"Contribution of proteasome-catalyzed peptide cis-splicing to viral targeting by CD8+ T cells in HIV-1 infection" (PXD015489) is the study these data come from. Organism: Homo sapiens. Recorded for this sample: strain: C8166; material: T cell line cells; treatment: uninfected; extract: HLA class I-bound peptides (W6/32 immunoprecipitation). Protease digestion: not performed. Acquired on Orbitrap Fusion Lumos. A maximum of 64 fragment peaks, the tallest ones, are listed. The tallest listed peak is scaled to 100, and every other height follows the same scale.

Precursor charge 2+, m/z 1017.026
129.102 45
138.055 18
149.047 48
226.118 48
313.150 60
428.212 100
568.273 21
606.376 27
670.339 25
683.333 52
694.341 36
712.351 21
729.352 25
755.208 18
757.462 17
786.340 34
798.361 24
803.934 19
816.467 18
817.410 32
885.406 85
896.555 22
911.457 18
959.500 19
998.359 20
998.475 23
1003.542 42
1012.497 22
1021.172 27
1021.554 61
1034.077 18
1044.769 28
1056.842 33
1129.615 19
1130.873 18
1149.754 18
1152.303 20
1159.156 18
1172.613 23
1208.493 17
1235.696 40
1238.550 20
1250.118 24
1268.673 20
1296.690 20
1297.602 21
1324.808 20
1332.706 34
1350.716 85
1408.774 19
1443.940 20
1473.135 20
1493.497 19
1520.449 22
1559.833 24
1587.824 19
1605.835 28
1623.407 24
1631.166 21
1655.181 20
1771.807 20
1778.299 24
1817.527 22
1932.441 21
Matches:
1) EPKEDLPVITIDPASPQSP (confidence 0.90)
Matched intensity: 37%; Cleavages seen: 7 of 18; From protein: Sodium/hydrogen exchanger 1 (SLC9A1, P19634); Protein positions: 709-727; Species: Homo sapiens; Neutral mass: 2032.037 Da
Peak assignments: y3-H2O at 313.150; y4 at 428.212; y6-H2O at 568.273; y7 at 683.333; b6-H2O at 694.341; b6 at 712.351; y8 at 798.361; y9 at 911.457; b18(2+) at 959.500; b9-H2O at 1003.542; y10 at 1012.497; b9 at 1021.554; b11 at 1235.696; b12-H2O at 1332.706; b12 at 1350.716; b15-H2O at 1587.824; b15 at 1605.835